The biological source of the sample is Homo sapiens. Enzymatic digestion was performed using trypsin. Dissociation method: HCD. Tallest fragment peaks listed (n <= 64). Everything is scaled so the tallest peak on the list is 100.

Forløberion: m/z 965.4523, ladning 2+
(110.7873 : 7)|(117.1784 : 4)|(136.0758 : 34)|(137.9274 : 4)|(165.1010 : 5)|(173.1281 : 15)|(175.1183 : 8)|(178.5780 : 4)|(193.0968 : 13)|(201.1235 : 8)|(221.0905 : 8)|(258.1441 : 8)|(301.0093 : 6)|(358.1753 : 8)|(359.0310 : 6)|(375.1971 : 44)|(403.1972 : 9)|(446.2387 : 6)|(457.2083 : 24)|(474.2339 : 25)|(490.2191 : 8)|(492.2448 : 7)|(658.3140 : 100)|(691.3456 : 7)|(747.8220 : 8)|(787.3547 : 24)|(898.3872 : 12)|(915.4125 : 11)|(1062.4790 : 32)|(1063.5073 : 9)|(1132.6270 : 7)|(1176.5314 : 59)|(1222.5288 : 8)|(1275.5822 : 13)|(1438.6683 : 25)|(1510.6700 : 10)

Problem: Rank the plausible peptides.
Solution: SLGYAYVNFQQ(+0.98)PADAER (high, 99%)

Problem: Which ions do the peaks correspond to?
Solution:
136.0758 Y immonium
173.1281 a(2)
175.1183 y(1)
193.0968 int. GY-CO
201.1235 b(2)
221.0905 int. GY
258.1441 b(3)
358.1753 y(3)-NH3
375.1971 y(3)
403.1972 b(4)-H2O
474.2339 b(5)-H2O
490.2191 y(4)
492.2448 b(5)
658.3140 y(6)
787.3547 y(7)
898.3872 y(8)-NH3
915.4125 y(8)
1062.4790 y(9)
1176.5314 y(10)
1275.5822 y(11)
1438.6683 y(12)

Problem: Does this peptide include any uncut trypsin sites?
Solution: There are none.

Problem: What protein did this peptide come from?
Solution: Polyadenylate-binding protein 1 (PABPC1, P11940), residues 51 to 67; the same sequence is also encoded elsewhere (other genes: 1).

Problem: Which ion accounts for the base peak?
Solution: The signal at m/z 658.3140 is annotated y(6): the last 6 residues (PADAER), charge 1+.